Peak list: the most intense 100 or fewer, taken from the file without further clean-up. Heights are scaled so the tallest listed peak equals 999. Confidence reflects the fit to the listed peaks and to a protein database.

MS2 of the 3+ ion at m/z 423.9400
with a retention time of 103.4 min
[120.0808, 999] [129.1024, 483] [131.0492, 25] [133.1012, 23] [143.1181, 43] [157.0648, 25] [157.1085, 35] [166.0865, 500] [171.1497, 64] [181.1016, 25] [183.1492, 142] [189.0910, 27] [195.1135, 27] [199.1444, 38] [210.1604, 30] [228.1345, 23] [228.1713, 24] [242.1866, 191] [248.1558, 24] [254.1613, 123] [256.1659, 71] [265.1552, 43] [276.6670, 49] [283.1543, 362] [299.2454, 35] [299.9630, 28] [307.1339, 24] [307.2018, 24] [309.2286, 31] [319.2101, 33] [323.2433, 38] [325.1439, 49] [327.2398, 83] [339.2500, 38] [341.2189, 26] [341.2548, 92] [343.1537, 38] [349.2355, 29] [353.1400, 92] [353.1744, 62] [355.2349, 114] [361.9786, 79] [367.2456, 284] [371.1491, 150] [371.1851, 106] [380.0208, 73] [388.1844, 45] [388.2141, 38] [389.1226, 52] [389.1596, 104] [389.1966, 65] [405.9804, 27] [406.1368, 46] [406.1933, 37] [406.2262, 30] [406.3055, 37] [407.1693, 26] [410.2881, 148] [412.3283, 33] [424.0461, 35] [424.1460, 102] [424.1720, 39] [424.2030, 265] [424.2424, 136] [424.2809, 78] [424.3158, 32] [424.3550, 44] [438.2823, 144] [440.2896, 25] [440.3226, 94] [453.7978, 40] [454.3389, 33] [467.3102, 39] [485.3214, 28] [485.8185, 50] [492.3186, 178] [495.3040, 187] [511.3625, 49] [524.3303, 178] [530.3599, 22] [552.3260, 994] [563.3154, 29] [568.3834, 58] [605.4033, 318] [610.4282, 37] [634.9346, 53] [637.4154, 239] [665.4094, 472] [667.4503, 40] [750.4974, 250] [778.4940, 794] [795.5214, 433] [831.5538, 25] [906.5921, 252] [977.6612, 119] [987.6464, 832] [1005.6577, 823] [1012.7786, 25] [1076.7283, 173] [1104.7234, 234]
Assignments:
| m/z | ion |
|---|---|
| 166.0865 | y1 +F |
| 265.1552 | y2 +V |
| 492.3186 | y4 +KV |
| 605.4033 | y5 +L |
| 254.1613 | b2 +RP |
| 367.2456 | b3 +L |
| 438.2823 | b4 +A |
| 495.3040 | b5 +G |
| 248.1558 | b5^2 |
| 552.3260 | b6 +G |
| 276.6670 | b6^2 |
| 665.4094 | b7 +L |
| 778.4940 | b8 +L |
| 906.5921 | b9 +K |
| 453.7978 | b9^2 |
| 1005.6577 | b10 +V |
| 1104.7234 | b11 +V |
| 349.2355 | b3-H2O |
| 987.6464 | b10-H2O |
| 339.2500 | a3 |
| 410.2881 | a4 |
| 467.3102 | a5 |
| 524.3303 | a6 |
| 637.4154 | a7 |
| 750.4974 | a8 |
| 977.6612 | a10 |
| 1076.7283 | a11 |
| 171.1497 | internal VV-CO |
| 199.1444 | internal VV |
| 228.1345 | internal GGL |
| 228.1713 | internal KV |
| 242.1866 | internal LK |
| 327.2398 | internal KVV |
| 341.2189 | internal GGLL |
| 341.2548 | internal LKV |
| 440.3226 | internal LKVV |
| 454.3389 | internal LLKV |
| 120.0808 | F immonium |
Proposed peptides:
* RPLAGGLLKVVF | 99%
Mods: none
Chemical formula: C61H104N16O13
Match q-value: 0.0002
Measured neutral mass: 1268.798 Da
Order not shown by the fragments: R1-P2

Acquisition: The material is from Homo sapiens. Recorded for this sample: material: primary tumor tissue (large intestine); clinical group: mucinous adenocarcinoma; extract: HLA class I peptides (W6/32 immunoprecipitation). Keep in mind that nobody digested this sample with a protease before measuring it. Spectra were acquired on Orbitrap Ascend.